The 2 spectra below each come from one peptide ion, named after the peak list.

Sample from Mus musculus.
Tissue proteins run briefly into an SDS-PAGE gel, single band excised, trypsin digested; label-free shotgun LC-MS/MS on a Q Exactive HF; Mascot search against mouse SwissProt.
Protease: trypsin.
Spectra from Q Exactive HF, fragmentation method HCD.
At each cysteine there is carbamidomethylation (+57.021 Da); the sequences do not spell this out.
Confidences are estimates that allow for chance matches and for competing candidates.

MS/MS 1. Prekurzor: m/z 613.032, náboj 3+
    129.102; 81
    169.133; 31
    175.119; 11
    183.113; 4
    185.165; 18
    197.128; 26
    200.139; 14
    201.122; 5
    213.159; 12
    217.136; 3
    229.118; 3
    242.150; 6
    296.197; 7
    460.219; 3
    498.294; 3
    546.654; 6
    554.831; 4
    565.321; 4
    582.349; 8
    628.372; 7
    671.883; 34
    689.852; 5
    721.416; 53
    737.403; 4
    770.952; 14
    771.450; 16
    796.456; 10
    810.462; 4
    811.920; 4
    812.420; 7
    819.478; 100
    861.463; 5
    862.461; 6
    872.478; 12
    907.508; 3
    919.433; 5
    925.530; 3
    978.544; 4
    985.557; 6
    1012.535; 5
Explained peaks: int. PV-CO 169.133, y1 175.119, b2-NH3 183.113, int. PV 197.128, b2 200.139, int. IAG 242.150, int. PVV 296.197, y10(2+) 498.294, y16(3+) 546.654, y11(2+) 554.831, y5-NH3 565.321, y5 582.349, b13(2+) 628.372, y13(2+) 671.883, y14(2+) 721.416, y7-NH3 737.403, y15(2+) 770.952, y15(2+) isotope 771.450, y16(2+) 819.478, y9-NH3 907.508, y10-NH3 978.544
Best match: AKPVVSFIAGITAPPGRR
Est. probability: 90%
Chemical formula: C84H141N25O21
Share of listed intensity explained: 65%
Bond coverage: 8 of 17
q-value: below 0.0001
From protein: Succinate--CoA ligase [ADP/GDP-forming] subunit alpha, mitochondrial (Suclg1, Q9WUM5)
Neutral mass: 1836.074 Da
Residues the ladder does not order: A1-K2, S6-F7, A9-A13, P14-R17

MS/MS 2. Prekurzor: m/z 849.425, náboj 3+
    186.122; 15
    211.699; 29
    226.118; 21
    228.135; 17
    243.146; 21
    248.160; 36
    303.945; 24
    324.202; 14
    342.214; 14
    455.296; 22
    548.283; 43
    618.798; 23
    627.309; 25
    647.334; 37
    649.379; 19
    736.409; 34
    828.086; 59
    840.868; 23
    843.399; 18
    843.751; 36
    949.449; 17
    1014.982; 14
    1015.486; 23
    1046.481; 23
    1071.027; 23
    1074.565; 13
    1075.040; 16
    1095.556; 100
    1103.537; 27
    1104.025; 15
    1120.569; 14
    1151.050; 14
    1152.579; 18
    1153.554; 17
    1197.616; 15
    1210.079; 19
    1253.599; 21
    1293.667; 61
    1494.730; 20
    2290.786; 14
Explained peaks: b2-NH3 226.118, b2 243.146, y2 248.160, b3-H2O 324.202, b3 342.214, b4 455.296, y9(2+) 548.283, b12-NH3(2+) 618.798, b12(2+) 627.309, y11(2+) 647.334, b6 649.379, y6 736.409, prec-CH4SO(3+) 828.086, prec-NH3(3+) 843.751, y17(2+) 949.449, y19(2+) 1046.481, y9 1095.556, y21-CH4SO(2+) 1120.569, y21(2+) 1152.579, b12 1253.599, y11 1293.667, y14 1494.730
Best match: KNVLGHM[Oxidation]QQGGSPTPFDRNFATK
Est. probability: 90%
Chemical formula: C110H172N34O34S
Share of listed intensity explained: 67%
Bond coverage: 9 of 22
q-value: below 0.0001
From protein: ATP-dependent 6-phosphofructokinase, muscle type (Pfkm, P47857)
Neutral mass: 2545.253 Da
Residues the ladder does not order: K1-N2, G5-H6, M7-Q9, G10-S12, P13-T14, P15-D17, R18-A21, T22-K23